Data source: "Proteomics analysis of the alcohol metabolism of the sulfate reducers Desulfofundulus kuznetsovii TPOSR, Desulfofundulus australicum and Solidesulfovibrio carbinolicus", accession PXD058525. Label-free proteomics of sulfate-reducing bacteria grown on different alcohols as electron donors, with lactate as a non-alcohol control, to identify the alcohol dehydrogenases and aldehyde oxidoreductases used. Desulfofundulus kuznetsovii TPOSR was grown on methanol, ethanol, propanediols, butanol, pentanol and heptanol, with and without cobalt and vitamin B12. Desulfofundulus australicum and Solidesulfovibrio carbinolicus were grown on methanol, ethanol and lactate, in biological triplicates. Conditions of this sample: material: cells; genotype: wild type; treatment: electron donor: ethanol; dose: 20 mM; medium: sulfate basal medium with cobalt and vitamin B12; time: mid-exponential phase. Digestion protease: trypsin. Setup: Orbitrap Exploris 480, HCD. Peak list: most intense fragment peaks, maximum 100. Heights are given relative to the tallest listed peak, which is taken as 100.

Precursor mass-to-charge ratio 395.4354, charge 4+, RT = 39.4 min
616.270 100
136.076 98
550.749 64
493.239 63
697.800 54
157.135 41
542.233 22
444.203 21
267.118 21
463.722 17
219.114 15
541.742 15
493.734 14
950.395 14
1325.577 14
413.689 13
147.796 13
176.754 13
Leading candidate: no confident match
Precursor neutral mass: 1577.712 Da